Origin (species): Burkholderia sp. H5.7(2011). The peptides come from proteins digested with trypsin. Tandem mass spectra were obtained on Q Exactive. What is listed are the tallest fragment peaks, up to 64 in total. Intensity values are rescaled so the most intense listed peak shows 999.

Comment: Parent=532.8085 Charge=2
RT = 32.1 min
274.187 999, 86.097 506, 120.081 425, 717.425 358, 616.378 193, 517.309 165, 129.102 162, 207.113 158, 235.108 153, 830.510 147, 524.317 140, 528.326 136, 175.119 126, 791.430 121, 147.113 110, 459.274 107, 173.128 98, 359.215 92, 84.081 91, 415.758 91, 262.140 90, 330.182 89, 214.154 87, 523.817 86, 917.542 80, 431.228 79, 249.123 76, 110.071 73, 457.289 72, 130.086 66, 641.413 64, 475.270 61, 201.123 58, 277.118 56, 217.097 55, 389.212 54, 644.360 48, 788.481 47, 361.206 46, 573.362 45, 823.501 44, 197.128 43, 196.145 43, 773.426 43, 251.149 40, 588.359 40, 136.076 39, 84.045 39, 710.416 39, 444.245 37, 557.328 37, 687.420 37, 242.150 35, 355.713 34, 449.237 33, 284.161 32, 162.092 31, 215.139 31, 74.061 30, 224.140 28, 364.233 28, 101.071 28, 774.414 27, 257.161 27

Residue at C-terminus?
Arginine, i.e. R.

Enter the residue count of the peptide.
The peptide is 9 residues long.

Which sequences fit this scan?
FSLTVKDVR
Estimated confidence: almost certain, 99%

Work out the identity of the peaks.
imm(T)	74.061
imm(K-NH3)	84.081
imm(L/I)	86.097
imm(F)	120.081
int(SL-CO)	173.128
y1	175.119
int(LT-H2O)	197.128
int(SL)	201.123
a2	207.113
int(LT)	215.139
b2-H2O	217.097
b2	235.108
y2-NH3	257.161
y2	274.187
b3-H2O	330.182
y6 2+	359.215
y3	389.212
y7 2+	415.758
b4-H2O	431.228
int(TVKD)	444.245
b4	449.237
y8 2+	459.274
y4	517.309
y5	616.378
y6	717.425
b7-H2O	773.426
b7	791.430
y7	830.510
y8	917.542